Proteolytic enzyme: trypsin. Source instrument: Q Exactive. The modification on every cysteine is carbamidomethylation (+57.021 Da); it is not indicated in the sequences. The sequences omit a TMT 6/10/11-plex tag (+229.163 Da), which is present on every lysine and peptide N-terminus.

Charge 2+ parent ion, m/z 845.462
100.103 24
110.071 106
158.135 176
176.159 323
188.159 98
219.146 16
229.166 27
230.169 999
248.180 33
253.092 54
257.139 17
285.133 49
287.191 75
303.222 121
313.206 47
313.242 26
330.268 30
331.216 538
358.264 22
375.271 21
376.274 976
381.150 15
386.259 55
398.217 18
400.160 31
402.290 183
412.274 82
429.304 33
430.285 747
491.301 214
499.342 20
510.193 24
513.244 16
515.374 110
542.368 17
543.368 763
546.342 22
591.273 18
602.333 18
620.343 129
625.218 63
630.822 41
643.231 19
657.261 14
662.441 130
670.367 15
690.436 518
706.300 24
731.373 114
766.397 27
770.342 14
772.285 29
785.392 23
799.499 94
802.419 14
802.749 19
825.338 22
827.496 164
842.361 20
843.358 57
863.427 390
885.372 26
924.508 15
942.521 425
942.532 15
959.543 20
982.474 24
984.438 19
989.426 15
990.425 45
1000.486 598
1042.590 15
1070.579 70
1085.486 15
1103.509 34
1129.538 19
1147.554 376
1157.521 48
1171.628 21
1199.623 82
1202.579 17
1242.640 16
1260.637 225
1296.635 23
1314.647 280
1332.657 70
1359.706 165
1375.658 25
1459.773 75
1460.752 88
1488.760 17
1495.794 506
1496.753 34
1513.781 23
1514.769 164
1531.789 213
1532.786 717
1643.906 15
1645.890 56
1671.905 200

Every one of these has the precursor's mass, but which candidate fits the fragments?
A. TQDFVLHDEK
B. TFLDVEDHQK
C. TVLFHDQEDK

Pick C, TVLFHDQEDK.

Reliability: confident, 99%
Marked peaks:
376.274: y(1)
491.301: y(2)
620.343: y(3)
863.427: y(5)
1000.486: y(6)
1147.554: y(7)
1260.637: y(8)
630.822: y(8)^2
1359.706: y(9)
331.216: b(1)
430.285: b(2)
543.368: b(3)
690.436: b(4)
827.496: b(5)
942.521: b(6)
1070.579: b(7)
1199.623: b(8)
1314.647: b(9)
358.264: y(1)-H2O
602.333: y(3)-H2O
731.373: y(4)-NH3
982.474: y(6)-H2O
1129.538: y(7)-H2O
412.274: b(2)-H2O
924.508: b(6)-H2O
1296.635: b(9)-H2O
303.222: a(1)
402.290: a(2)
515.374: a(3)
662.441: a(4)
799.499: a(5)
1042.590: a(7)
1171.628: a(8)
253.092: int. HD
257.139: int. FH-CO
285.133: int. FH
381.150: int. HDQ
398.217: int. LFH
400.160: int. FHD
510.193: int. HDQE
513.244: int. LFHD
110.071: Imm-H
230.169: tag ion